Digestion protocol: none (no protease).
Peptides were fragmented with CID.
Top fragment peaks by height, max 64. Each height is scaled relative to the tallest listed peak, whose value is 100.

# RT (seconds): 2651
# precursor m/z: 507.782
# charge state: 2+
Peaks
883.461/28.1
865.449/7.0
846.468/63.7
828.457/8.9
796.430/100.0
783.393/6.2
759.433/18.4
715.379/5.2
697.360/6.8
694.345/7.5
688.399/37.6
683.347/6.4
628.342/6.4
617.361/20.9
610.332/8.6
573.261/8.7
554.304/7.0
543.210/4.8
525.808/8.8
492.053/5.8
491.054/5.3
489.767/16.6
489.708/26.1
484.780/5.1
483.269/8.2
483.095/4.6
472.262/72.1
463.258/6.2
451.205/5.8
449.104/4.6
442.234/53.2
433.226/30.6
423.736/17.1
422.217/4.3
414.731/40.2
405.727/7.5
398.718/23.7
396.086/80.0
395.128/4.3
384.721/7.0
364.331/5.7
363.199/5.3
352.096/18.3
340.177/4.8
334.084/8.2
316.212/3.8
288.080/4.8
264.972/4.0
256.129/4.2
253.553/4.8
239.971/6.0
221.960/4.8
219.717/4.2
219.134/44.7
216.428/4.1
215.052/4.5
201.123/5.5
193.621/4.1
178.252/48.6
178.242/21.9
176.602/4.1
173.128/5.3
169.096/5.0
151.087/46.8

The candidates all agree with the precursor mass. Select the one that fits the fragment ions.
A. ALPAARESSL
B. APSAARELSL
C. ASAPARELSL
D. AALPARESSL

The answer is B.

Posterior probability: 99%
Assignments:
796.430  b8
472.262  y9++
846.468  y8
442.234  b9++
151.087  b2-H2O
219.134  y2
414.731  y8-H2O++
688.399  y6
433.226  b9-H2O++
883.461  b9
398.718  b8++
617.361  y5
759.433  y7
423.736  y8++
828.457  y8-H2O
483.269  int(PSAAR)
554.304  b6
865.449  b9-H2O
683.347  b7
463.258  y9-H2O++
201.123  y2-H2O
169.096  b2
256.129  b3